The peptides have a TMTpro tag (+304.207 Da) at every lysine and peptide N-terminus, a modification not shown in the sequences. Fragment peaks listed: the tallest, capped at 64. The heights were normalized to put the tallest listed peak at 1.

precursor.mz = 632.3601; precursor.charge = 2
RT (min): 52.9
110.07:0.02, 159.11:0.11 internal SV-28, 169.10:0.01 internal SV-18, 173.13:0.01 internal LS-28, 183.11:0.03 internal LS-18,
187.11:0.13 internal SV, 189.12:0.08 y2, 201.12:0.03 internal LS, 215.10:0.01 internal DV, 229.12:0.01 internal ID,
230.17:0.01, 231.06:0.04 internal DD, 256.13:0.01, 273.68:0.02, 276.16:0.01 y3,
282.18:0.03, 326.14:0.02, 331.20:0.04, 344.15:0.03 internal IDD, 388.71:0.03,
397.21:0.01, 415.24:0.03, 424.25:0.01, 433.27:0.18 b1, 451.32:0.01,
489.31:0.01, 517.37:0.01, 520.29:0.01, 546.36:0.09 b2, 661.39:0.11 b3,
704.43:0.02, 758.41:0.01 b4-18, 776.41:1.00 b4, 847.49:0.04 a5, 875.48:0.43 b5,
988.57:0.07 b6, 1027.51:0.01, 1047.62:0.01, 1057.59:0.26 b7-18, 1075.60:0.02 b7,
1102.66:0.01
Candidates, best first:
- QIDDVLSVA	firm, 99%
Chemical formula: C49[13C]7H95N11[15N]2O19 | Calculated monoisotopic mass: 1262.7043 Da | Backbone bonds with an ion: 7 of 8 | From protein: Aldo-keto reductase family 1 member A1 (Akr1a1, Q9JII6) | Species: Mus musculus | Cleavage: one end was not made by the enzyme

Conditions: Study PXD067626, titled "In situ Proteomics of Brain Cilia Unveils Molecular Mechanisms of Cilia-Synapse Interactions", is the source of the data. The sample analysed here came from Mus musculus. Sample details: extract: streptavidin-enriched biotinylated proteins; fraction: fraction 2. Digestion of the proteins employed trypsin. Fragmentation: HCD.